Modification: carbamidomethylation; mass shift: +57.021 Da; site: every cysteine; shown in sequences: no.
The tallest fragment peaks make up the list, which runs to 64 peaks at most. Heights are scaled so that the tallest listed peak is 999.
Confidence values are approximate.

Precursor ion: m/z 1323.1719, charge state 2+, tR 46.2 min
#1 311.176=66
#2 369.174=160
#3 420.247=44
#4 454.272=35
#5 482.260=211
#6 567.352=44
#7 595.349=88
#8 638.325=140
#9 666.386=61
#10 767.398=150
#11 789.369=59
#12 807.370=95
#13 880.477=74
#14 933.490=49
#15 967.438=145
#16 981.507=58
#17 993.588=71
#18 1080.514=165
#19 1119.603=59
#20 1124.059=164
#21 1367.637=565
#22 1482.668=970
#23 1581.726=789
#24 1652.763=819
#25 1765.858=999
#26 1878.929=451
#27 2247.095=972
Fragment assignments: 420.247 y4 | 482.260 int(PGDVI) | 595.349 int(PGDVIL) | 767.398 b8 | 880.477 b9 | 967.438 y10 | 1080.514 y11 | 1124.059 y23++ | 1367.637 y14 | 1482.668 y15 | 1581.726 y16 | 1652.763 y17 | 1765.858 y18 | 1878.929 y19 | 2247.095 y23
Candidates, best first: {"DGLLPGDVILAVDGTELSNSGSDSVSK": "fairly confident, 90%"}
Measured neutral mass: 2644.329 Da
Order taken from the database: D1-L4, P5-V8, G14-E16, S18-D23, S24-K27

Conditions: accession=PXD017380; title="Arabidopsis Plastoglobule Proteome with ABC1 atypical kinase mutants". Sample species: Arabidopsis thaliana. Sample conditions: strain: Col-0; time: 2.5 weeks growth; medium: soil, 16 hour photoperiod. enzyme=trypsin. The instrument was Q Exactive.